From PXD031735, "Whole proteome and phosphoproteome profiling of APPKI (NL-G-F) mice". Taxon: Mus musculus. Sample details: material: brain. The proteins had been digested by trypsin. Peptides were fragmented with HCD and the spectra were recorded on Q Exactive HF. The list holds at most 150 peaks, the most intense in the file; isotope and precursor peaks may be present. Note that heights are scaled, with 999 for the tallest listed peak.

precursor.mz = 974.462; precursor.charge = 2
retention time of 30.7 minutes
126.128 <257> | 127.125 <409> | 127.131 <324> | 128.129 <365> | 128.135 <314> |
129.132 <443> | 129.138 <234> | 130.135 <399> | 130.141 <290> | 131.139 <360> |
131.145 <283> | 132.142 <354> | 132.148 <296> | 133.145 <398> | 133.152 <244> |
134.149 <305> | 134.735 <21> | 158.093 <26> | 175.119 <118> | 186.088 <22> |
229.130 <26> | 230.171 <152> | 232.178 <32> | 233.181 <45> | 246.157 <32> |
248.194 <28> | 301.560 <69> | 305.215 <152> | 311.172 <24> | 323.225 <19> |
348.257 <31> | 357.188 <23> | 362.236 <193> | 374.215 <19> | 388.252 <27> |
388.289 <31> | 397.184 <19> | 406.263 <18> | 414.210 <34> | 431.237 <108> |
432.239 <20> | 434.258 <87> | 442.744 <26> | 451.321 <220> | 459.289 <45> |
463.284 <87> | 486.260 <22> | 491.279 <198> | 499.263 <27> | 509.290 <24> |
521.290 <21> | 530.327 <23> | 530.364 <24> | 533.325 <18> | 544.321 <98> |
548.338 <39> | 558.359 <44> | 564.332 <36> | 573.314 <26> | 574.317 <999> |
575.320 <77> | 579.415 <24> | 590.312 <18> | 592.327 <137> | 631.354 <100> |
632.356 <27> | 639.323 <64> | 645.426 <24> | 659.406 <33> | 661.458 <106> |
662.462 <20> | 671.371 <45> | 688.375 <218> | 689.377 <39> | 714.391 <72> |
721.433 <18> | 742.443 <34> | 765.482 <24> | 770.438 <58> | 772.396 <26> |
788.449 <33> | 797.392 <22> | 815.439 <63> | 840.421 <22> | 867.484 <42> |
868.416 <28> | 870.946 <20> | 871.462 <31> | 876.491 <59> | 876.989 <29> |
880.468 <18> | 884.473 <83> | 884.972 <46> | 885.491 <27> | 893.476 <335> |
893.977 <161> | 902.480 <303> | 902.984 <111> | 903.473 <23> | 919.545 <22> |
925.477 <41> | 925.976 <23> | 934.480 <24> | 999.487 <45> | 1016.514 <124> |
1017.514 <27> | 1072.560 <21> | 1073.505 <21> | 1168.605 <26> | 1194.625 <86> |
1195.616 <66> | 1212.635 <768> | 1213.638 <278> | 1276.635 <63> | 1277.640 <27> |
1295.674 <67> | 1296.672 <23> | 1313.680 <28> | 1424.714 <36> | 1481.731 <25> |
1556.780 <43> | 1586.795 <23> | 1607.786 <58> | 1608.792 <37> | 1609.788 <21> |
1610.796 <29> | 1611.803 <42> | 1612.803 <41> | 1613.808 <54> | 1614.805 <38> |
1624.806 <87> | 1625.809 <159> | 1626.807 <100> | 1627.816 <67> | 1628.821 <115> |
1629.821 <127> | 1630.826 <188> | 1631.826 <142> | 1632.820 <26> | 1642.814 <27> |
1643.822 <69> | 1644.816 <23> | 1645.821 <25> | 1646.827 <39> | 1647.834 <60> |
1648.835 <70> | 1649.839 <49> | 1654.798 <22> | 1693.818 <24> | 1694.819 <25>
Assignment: (tmtpro)-GET(ph)PVNSTM(ox)SIGQAR (98%)
Mods: a TMTpro tag on the N-terminus, phosphorylation on T3 and oxidation on M9
Molecular formula: C70[13C]7H132N21[15N]2O31PS
Bond coverage: 10 of 14
Observed mass: 1946.909 Da
Order taken from the database: P4-V5, N6-M9
Peak labels:
- 175.119: y1+
- 246.157: y2+
- 374.215: y3+
- 431.237: y4+
- 544.321: y5+
- 631.354: y6+
- 1276.635: y12+
- 362.236: b1+
- 491.279: b2+
- 868.416: b5+
- 158.093: y1-NH3+
- 229.130: y2-NH3+
- 357.188: y3-NH3+
- 414.210: y4-NH3+
- 714.391: y7-CH4SO+
- 815.439: y8-CH4SO+
- 1016.514: y10-CH4SO+
- 1212.635: y12-CH4SO+
- 574.317: b3-H3PO4+
- 671.371: b4-H3PO4+
- 770.438: b5-H3PO4+
- 884.473: b6-H3PO4+
- 1072.560: b8-H3PO4+
- 463.284: a2+
- 840.421: a5+
- 925.477: parent-H3PO4++
- 311.172: int(PVN)
- 305.215: whole tag
- 126.128: tag reporter
- 127.125: tag reporter
- 127.131: tag reporter
- 128.129: tag reporter
- 128.135: tag reporter
- 129.132: tag reporter
- 129.138: tag reporter
- 130.135: tag reporter
- 130.141: tag reporter
- 131.139: tag reporter
- 131.145: tag reporter
- 132.142: tag reporter
- 132.148: tag reporter
- 133.145: tag reporter
- 133.152: tag reporter
- 134.149: tag reporter
- 432.239: y4+ isotope
- 575.320: b3-H3PO4+ isotope
- 632.356: y6+ isotope
- 925.976: parent-H3PO4++ isotope
- 1017.514: y10-CH4SO+ isotope
- 1213.638: y12-CH4SO+ isotope
- 1277.640: y12+ isotope